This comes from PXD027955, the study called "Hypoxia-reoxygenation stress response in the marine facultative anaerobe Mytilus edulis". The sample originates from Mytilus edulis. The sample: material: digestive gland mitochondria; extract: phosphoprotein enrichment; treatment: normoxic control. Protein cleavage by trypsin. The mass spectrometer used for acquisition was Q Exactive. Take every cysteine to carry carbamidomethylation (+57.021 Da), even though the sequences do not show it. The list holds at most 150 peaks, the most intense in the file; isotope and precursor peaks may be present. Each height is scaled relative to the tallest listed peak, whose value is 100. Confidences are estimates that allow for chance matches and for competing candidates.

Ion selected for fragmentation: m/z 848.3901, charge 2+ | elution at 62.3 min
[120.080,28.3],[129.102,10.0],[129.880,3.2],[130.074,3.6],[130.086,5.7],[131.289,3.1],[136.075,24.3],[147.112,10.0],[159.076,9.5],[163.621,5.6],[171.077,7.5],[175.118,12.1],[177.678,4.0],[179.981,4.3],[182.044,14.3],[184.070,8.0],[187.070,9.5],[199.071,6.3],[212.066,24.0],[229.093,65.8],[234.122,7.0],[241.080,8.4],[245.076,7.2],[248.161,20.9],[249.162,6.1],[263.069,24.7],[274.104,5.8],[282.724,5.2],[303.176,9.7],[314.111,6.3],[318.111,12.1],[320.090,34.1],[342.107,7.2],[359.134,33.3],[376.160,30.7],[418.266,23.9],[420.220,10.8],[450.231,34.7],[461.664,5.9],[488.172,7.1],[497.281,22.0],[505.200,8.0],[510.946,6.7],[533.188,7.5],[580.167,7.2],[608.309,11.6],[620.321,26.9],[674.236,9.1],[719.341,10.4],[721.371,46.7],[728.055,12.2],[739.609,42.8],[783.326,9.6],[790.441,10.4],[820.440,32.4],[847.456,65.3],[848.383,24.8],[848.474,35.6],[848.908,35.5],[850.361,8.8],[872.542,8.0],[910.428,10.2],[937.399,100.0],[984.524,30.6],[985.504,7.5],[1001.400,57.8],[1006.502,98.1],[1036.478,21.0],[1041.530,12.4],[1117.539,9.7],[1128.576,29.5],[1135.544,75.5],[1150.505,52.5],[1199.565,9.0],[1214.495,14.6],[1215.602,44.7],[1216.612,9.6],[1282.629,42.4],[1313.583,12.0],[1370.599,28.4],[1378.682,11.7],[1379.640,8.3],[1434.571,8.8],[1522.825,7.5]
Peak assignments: 136.075 [Imm-Y] | 159.076 [a2] | 175.118 [y1] | 187.070 [b2] | 318.111 [b3] | 420.220 [y4] | 608.309 [y13 2+] | 790.441 [y8] | 984.524 [y10] | 1041.530 [y11] | 1128.576 [y12] | 1215.602 [y13] | 1216.612 [y13 isotope] | 1378.682 [y14]
Assignment: DAMYSSGHGGSLLSTGR (0.99)
Mods: none
Calculated monoisotopic mass: 1694.7682 Da
Precursor mass error: -1.5 ppm
Matched intensity: 14%
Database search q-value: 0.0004